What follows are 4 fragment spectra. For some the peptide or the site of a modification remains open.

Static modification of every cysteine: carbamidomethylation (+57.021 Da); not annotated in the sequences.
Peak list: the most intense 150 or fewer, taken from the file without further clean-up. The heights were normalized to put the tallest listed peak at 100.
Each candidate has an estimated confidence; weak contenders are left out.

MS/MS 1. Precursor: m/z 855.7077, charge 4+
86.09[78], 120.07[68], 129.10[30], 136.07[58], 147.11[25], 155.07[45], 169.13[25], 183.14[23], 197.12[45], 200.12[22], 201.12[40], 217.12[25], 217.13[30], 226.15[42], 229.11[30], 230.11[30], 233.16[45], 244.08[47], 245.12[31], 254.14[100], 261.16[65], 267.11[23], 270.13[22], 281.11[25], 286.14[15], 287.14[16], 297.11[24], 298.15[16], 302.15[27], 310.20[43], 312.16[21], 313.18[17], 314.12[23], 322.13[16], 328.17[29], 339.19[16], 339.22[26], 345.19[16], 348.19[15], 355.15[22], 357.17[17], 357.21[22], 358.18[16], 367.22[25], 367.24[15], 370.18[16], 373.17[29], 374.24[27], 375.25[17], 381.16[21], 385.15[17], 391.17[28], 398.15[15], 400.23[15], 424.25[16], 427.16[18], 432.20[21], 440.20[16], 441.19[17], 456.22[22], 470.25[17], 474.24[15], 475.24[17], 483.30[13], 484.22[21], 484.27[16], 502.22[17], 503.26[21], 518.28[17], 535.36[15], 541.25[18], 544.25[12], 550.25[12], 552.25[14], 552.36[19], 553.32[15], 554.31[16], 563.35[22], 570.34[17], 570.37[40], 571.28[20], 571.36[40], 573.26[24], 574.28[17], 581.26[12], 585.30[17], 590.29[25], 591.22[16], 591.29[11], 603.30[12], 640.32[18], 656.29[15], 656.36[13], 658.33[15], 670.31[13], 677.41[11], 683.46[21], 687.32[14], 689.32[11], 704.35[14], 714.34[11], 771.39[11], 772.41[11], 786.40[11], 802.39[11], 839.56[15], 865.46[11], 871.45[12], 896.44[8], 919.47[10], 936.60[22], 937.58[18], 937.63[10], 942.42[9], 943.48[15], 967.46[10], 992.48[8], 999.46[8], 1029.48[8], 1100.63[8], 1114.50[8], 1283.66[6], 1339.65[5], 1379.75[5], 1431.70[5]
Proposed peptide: IFSSSPTPFGAEANTQTSVIDLGYPGVLPVLNK [low]
Fragment ions:
147.11 y1
374.24 y3
570.37 y5
936.60 y9
261.16 b2
348.19 b3
357.21 y3-NH3

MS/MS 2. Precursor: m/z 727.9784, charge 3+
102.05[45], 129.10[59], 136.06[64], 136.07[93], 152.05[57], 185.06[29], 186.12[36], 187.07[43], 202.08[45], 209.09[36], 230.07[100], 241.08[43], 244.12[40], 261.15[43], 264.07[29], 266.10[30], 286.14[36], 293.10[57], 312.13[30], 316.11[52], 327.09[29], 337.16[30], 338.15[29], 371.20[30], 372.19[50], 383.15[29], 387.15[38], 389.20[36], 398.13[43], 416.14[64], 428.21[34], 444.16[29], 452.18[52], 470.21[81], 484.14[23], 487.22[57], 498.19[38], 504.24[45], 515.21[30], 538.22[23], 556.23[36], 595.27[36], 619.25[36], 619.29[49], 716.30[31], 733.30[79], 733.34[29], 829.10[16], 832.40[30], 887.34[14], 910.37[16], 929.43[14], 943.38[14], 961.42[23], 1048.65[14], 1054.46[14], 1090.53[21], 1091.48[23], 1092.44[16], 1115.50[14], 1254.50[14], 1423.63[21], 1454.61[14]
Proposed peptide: ADDNVVDAEYEEVNDDQNK [high]
Theoretical neutral mass: 2180.8982 Da
Fragment ions:
504.24 y4
733.30 y6
961.42 y8
187.07 b2
416.14 b4
515.21 b5
1092.44 b10
372.19 y3-NH3
487.22 y4-NH3
398.13 b4-H2O
286.14 int. VDA

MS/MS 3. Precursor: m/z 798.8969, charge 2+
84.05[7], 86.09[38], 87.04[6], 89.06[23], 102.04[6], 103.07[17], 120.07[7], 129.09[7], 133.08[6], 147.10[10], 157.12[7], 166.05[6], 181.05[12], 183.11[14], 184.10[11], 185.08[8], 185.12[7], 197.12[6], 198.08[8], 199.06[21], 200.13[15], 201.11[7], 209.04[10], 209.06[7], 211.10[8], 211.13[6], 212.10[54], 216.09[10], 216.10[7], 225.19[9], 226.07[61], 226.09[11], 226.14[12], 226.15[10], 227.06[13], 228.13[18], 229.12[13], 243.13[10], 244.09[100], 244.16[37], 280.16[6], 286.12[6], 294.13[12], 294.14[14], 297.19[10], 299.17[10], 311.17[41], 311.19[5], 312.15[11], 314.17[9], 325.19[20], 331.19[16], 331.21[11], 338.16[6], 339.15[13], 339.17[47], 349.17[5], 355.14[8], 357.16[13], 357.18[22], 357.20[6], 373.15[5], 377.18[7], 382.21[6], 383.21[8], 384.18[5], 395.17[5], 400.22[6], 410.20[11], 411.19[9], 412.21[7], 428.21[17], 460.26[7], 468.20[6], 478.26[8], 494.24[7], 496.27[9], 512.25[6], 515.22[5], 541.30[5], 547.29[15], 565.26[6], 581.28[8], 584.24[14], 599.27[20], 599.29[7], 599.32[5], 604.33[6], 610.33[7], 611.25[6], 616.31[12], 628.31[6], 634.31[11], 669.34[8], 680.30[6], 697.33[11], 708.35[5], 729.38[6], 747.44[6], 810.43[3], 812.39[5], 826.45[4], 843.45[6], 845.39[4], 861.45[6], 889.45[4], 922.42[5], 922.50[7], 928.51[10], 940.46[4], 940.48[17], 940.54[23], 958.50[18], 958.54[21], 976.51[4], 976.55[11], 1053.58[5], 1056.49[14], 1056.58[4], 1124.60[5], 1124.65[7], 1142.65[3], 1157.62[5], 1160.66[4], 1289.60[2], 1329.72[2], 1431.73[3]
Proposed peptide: ENIALPNLSS[Phospho]FSPK [moderate] or ENIALPNLS[Phospho]SFSPK [very low]
The peaks do not settle the modification site.
Fragment ions (first sequence):
244.16 y2
331.19 y3
478.26 y4
1056.49 y9
244.09 b2
357.18 b3
428.21 b4
541.30 b5
226.15 y2-H2O
314.17 y3-NH3
460.26 y4-H2O
547.29 y5-H3PO4
634.31 y6-H3PO4
861.45 y8-H3PO4
958.50 y9-H3PO4
339.17 b3-H2O
410.20 b4-H2O
411.19 b4-NH3
216.10 a2
400.22 a4

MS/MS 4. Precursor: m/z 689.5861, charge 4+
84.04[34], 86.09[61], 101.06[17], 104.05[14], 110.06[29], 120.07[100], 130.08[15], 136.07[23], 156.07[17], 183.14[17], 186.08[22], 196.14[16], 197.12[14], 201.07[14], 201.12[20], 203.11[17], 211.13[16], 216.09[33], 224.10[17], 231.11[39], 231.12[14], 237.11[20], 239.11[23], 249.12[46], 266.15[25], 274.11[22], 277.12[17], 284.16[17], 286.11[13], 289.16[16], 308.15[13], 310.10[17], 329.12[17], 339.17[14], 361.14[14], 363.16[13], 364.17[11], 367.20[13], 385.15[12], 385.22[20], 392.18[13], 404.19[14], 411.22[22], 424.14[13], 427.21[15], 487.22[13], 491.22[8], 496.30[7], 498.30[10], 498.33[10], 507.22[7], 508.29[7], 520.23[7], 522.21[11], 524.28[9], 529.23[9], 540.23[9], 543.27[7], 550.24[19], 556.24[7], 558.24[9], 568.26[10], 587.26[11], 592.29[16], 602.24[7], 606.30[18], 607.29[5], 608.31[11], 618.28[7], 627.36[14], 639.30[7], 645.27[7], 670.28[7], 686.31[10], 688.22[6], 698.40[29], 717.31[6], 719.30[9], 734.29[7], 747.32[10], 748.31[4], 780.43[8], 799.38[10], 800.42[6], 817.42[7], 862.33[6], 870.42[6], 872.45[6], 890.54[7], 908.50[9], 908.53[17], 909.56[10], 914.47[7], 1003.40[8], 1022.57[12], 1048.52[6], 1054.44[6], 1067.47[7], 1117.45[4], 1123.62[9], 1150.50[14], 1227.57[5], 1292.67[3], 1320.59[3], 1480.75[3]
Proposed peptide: EFFGSSQLSQFMDQTNPLAELTHK [high]
Theoretical neutral mass: 2754.2959 Da
Fragment ions:
385.22 y3
498.30 y4
627.36 y5
698.40 y6
908.53 y8
1022.57 y9
1123.62 y10
277.12 b2
1480.75 y13-NH3
550.24 b5-H2O

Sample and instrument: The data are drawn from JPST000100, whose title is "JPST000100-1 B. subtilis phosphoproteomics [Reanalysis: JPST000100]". Sample origin: Bacillus subtilis. Digestion was done with trypsin. The mass spectrometer used for acquisition was TripleTOF 5600.